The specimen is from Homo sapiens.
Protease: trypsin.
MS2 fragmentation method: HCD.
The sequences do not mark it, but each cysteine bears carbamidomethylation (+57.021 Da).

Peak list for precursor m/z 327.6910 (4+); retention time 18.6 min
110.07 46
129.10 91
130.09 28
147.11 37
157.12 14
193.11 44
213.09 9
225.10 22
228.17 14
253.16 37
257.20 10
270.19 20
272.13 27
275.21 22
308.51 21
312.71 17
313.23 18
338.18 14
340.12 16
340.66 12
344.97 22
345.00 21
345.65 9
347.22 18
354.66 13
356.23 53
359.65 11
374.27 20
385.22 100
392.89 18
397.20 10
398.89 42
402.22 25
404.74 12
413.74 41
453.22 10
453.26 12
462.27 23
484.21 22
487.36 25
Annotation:
mz,ion
147.11,y1
275.21,y2
374.27,y3
487.36,y4
312.71,y5^2
356.23,y6^2
413.74,y7^2
462.27,y8^2
308.51,y8^3
398.89,y10^3
270.19,b2
385.22,b3
193.11,b3^2
129.10,y1-H2O
130.09,y1-NH3
257.20,y2-H2O
347.22,y6-H2O^2
404.74,y7-H2O^2
253.16,b2-NH3
213.09,internal DP
225.10,internal SH
228.17,internal VK
272.13,internal RD
338.18,internal SHI
340.12,internal DSH
484.21,internal RDPD
110.07,immonium H
Best candidate: LRDPDSHIVKK
How sure: 0.99
Not ruled out: none found
PTMs: none
Mass error: -0.6 ppm
Bond coverage: 10 of 10